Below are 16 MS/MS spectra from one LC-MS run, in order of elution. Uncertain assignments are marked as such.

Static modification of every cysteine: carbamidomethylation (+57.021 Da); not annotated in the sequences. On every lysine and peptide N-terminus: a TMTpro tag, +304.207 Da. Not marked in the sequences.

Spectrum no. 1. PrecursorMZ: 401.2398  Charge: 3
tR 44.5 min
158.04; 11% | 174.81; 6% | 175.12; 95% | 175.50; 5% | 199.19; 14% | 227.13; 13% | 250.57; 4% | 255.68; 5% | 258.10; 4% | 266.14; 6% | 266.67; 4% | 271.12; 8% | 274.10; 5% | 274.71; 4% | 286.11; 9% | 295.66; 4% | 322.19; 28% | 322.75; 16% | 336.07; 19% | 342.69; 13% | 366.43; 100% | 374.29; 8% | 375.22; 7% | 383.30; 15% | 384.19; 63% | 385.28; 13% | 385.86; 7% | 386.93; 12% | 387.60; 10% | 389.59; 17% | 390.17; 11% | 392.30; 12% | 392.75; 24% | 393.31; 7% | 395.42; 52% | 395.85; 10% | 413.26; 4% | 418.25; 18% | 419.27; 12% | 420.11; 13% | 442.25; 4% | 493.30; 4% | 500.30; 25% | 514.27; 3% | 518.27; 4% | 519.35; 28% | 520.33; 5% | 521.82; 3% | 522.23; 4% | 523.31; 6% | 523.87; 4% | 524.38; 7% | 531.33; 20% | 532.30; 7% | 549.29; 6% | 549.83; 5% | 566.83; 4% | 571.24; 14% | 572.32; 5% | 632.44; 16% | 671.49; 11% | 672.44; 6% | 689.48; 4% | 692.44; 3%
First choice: unassigned

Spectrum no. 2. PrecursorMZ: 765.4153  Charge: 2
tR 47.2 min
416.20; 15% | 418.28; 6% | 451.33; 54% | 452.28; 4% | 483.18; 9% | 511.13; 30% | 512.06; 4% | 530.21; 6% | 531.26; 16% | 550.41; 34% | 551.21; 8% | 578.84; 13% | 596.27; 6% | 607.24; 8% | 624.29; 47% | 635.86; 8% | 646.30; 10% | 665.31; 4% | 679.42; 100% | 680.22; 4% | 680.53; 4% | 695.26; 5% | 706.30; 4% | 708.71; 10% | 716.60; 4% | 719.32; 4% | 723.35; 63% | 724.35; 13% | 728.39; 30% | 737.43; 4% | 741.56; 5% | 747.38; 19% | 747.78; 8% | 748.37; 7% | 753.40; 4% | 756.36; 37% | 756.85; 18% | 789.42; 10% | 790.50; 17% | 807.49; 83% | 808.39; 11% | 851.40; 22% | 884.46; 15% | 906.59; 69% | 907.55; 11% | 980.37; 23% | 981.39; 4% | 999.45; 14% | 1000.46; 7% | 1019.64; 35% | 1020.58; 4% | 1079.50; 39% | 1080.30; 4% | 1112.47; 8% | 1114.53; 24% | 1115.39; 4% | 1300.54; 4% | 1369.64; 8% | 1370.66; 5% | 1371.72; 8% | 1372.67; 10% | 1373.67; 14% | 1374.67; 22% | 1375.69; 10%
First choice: no peptide assigned

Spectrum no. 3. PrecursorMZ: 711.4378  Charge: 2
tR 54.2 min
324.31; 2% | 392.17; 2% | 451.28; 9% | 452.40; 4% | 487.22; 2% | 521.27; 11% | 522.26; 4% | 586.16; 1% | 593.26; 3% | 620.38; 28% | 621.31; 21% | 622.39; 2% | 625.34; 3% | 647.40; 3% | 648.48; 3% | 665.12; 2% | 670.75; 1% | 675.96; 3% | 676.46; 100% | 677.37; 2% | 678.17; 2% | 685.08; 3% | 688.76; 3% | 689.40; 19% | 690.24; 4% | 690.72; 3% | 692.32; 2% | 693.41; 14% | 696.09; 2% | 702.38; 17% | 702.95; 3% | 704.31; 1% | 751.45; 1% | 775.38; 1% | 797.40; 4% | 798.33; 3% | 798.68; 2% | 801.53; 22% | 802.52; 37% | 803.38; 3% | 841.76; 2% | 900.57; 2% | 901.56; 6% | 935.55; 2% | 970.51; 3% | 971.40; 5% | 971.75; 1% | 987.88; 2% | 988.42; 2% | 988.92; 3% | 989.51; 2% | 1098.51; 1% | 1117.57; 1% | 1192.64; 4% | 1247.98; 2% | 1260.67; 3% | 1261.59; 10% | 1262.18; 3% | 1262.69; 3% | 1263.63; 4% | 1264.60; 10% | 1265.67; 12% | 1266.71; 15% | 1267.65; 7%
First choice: none found

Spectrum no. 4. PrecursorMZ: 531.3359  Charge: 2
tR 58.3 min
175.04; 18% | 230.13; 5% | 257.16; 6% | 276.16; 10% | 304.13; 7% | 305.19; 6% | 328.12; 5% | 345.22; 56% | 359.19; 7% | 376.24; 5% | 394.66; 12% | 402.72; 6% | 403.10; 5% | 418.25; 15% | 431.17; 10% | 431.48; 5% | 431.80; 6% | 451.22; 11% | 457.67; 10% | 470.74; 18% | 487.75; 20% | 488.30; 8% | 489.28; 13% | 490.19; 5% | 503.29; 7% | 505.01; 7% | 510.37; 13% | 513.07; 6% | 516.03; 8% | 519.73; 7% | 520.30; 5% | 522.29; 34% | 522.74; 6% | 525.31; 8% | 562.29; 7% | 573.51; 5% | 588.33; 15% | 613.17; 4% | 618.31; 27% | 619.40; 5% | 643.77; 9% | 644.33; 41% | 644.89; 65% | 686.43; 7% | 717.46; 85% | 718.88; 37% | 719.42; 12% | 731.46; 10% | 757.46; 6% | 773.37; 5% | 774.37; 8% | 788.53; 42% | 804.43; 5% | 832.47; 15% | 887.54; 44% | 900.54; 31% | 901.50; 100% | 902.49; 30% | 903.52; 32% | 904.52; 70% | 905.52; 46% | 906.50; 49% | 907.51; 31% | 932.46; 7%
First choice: LAVEAVR (prob. 75%) or ALVEAVR (prob. 5%)
The evidence is split between these peptides.
Ion assignments for the first candidate:
175.04  y1
257.16  y2-NH3
328.12  y3-NH3
345.22  y3
418.25  b1
489.28  b2
490.19  b2 M+1
522.29  prec-H2O^2
588.33  b3
644.33  y6
717.46  b4
788.53  b5
887.54  b6

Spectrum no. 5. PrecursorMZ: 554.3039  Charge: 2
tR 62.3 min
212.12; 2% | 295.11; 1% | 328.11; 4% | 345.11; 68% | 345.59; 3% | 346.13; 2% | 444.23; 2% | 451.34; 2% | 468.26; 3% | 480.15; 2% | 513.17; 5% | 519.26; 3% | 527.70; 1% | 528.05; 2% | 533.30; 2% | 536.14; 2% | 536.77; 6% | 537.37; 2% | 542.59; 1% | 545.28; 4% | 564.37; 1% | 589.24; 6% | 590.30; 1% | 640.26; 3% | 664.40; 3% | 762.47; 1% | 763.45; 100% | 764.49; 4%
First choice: YPVVPND (prob. 60%)
Ion assignments:
328.11  y3-NH3
345.11  y3
444.23  y4
468.26  b1
537.37  a2
545.28  prec-H2O^2
640.26  y6
664.40  b3
763.45  b4
764.49  b4 M+1

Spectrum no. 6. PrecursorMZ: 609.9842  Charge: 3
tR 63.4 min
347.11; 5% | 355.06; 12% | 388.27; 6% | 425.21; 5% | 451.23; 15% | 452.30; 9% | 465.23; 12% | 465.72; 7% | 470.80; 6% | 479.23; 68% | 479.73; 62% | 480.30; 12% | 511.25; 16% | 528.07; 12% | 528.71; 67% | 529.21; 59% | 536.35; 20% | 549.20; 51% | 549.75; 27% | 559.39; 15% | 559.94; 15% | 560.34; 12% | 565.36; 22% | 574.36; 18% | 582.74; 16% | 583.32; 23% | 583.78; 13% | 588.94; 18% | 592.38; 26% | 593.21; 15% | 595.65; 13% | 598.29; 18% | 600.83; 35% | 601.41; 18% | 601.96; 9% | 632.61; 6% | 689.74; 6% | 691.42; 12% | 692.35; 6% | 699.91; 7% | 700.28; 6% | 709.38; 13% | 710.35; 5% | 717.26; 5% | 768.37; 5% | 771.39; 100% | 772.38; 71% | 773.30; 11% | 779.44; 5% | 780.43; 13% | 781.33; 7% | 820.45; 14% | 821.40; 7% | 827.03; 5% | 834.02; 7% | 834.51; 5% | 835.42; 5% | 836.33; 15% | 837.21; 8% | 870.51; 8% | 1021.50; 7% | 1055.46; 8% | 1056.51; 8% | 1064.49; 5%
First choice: WAEEHVPDIEAAR selected as M+1 (prob. 30%)
Ion assignments:
479.23  b5^2
528.71  b6^2
559.39  y5
559.94  y10-H2O^2
691.42  b3 or b9^2
771.39  y7
820.45  b4
821.40  b4 M+1
827.03  b12^2
870.51  y8

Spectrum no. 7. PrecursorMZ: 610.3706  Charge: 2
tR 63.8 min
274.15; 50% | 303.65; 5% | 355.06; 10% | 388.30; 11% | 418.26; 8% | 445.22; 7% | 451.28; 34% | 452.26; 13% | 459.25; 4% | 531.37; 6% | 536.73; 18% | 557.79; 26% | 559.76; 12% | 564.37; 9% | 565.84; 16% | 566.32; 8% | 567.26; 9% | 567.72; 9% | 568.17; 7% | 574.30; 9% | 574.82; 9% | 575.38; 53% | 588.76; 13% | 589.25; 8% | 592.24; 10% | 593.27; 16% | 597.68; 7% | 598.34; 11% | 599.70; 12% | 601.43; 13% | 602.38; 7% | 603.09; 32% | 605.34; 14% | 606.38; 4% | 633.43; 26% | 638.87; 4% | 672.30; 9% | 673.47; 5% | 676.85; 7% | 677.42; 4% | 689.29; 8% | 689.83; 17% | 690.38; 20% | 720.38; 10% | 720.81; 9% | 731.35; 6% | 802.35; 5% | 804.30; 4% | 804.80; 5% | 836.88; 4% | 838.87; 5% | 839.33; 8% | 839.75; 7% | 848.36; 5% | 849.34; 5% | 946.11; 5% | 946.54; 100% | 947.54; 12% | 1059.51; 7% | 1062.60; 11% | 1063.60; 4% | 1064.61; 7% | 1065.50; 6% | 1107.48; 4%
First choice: LLAAGTDVR (prob. 60%)
Ion assignments:
274.15  y2
418.26  b1
531.37  b2
574.30  a3
601.43  prec-H2O^2
672.30  y7-NH3
689.29  y7
802.35  y8
946.54  b7
947.54  b7 M+1

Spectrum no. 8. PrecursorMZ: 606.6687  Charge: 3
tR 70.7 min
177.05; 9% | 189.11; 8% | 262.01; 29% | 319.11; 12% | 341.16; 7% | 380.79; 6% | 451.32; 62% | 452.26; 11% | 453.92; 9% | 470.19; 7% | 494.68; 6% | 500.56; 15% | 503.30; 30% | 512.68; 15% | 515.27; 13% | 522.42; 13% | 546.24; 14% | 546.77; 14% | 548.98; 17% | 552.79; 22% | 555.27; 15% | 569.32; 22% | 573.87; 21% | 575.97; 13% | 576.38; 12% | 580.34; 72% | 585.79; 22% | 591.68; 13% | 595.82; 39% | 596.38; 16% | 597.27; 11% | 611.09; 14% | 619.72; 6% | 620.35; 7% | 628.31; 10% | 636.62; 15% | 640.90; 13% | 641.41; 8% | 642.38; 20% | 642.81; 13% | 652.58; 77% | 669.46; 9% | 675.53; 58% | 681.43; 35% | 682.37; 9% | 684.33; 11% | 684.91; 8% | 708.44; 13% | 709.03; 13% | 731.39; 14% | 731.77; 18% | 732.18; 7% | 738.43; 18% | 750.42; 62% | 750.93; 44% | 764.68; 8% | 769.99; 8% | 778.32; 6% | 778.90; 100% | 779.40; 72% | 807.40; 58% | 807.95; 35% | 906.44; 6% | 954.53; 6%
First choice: no peptide assigned

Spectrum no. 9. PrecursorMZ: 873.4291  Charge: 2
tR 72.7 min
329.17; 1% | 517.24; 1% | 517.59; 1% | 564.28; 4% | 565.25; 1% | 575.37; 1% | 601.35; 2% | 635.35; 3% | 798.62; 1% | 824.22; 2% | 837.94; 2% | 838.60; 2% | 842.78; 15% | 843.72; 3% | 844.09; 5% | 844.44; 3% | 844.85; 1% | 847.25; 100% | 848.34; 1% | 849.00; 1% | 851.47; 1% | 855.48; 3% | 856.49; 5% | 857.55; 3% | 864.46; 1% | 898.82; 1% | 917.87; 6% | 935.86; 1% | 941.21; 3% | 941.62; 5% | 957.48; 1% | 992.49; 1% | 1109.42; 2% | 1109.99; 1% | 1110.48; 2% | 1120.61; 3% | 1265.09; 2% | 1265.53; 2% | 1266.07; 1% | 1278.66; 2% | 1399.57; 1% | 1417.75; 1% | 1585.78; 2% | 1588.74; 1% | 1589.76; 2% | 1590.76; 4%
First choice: no confident match

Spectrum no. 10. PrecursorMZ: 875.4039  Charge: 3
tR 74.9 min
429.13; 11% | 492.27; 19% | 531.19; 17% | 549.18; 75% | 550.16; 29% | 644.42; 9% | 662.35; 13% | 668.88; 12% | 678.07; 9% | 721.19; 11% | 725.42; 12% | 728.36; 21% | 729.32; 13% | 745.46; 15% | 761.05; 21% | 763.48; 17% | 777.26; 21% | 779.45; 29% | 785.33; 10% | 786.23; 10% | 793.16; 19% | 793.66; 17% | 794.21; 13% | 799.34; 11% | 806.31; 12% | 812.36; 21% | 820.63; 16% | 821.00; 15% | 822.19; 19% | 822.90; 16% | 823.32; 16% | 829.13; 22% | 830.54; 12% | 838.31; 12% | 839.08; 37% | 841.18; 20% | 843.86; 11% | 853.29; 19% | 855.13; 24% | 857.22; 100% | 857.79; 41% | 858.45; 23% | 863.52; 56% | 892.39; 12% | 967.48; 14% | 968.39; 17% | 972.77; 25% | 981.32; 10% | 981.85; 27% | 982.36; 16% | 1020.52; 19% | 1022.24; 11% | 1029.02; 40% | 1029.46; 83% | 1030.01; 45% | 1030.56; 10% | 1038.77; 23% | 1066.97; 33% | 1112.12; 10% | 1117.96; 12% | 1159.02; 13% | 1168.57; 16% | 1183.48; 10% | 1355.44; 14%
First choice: not identified

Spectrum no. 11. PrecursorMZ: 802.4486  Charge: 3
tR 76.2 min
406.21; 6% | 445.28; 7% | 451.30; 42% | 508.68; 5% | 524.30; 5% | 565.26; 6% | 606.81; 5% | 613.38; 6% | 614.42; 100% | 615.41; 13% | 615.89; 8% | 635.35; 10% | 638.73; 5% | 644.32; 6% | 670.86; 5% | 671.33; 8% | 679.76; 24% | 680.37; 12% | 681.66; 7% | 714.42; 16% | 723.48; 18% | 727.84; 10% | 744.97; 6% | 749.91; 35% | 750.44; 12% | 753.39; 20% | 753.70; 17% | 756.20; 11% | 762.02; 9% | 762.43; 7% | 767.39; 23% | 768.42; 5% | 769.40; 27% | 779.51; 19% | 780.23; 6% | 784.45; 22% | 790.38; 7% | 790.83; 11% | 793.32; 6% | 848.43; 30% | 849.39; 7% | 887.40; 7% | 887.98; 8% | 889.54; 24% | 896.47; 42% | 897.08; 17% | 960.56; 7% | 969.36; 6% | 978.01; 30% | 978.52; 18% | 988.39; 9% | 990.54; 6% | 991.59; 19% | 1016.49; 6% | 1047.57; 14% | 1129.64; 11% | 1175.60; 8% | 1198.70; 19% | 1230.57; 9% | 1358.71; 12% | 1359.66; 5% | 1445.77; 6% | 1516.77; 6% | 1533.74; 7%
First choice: no reliable match

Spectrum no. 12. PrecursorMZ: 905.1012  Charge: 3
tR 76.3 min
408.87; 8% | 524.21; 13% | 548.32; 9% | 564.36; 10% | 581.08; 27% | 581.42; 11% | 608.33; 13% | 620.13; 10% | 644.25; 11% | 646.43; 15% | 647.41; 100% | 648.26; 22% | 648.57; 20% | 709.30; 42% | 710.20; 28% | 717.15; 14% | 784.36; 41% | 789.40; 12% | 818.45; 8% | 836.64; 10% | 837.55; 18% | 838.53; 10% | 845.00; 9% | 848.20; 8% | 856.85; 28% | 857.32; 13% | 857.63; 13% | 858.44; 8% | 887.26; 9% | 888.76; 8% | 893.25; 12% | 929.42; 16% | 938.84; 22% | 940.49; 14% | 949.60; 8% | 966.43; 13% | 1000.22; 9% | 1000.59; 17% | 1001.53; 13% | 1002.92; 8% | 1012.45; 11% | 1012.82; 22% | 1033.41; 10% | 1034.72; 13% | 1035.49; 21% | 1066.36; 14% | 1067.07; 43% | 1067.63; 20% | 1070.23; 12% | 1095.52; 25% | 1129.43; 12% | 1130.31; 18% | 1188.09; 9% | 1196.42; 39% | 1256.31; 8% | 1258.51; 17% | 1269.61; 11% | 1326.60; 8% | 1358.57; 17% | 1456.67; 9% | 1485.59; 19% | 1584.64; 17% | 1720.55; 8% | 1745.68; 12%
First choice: no peptide assigned

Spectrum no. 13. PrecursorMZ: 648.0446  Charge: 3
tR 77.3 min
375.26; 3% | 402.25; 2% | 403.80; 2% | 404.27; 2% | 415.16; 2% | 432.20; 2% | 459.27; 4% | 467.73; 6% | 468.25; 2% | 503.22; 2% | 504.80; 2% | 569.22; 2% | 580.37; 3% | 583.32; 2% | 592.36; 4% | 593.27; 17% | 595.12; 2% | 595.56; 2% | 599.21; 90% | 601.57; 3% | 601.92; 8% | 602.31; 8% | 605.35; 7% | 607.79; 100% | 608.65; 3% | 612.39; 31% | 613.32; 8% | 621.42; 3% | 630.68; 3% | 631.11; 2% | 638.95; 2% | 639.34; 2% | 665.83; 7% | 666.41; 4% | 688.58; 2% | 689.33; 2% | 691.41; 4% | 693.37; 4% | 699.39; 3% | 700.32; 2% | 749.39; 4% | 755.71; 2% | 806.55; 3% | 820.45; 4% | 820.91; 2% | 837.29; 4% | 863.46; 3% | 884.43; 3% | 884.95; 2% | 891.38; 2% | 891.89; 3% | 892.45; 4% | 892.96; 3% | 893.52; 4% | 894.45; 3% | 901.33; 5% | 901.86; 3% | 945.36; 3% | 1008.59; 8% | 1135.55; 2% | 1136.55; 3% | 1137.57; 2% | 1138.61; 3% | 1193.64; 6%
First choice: unknown

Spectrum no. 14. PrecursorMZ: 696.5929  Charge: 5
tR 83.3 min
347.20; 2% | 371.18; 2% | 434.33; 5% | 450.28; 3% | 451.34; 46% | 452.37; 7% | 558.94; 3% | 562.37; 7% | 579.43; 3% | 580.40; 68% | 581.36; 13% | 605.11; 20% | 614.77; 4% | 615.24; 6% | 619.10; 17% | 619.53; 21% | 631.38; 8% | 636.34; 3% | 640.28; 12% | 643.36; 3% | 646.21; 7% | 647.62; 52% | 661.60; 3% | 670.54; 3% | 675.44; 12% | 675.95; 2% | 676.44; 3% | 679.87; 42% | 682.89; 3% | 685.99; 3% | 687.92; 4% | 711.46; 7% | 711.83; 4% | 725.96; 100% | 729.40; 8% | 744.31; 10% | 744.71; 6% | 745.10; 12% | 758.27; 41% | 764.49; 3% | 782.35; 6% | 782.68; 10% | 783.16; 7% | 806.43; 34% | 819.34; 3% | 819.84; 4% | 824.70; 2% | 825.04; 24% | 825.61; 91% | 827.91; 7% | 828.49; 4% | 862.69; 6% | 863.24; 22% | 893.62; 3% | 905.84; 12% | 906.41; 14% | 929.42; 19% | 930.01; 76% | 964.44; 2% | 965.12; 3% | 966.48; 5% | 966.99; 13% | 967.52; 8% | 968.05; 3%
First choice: unknown

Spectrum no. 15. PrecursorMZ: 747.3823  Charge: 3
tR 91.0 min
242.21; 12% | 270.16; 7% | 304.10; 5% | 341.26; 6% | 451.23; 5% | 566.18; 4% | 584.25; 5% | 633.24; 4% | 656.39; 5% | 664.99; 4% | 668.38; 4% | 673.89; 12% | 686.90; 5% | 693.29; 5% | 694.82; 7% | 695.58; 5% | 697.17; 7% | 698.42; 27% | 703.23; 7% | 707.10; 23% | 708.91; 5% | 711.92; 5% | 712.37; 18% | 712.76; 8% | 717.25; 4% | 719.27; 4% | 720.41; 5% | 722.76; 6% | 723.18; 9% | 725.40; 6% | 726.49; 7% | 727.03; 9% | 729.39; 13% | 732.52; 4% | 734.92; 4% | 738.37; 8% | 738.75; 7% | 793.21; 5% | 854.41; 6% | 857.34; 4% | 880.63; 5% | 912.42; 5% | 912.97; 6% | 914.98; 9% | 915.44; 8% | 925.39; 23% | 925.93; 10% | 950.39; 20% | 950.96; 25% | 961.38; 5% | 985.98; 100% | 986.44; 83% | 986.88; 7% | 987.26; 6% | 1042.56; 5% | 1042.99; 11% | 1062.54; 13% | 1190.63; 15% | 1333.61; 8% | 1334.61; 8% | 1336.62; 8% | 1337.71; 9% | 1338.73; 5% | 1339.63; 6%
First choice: no reliable match

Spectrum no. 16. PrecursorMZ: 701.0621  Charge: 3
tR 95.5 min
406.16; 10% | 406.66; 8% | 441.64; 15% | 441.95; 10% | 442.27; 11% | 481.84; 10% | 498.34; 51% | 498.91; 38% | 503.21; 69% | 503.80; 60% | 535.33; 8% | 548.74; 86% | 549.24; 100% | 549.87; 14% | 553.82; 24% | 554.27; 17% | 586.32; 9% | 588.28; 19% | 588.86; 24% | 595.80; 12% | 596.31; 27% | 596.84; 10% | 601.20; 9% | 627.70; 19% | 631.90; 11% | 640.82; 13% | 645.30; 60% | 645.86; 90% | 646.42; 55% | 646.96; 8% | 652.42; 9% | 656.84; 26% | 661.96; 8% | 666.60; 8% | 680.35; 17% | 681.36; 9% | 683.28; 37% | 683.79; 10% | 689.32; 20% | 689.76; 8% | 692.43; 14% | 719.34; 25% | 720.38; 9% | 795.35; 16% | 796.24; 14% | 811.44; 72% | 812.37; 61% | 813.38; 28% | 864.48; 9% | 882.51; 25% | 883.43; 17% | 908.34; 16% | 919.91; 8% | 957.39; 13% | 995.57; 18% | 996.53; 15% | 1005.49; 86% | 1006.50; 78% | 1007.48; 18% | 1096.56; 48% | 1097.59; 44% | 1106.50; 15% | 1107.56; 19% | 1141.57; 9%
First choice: unassigned

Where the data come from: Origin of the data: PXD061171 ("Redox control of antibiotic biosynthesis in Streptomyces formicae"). Derived from Streptomyces formicae. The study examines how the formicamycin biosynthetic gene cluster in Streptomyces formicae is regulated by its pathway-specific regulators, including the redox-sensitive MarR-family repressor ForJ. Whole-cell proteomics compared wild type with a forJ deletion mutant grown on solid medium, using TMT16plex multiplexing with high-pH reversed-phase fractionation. Digestion of the proteins employed trypsin. The spectra come from Orbitrap Eclipse, and fragmentation was by CID. Low-resolution MS/MS; allow 0.5 m/z on fragment masses.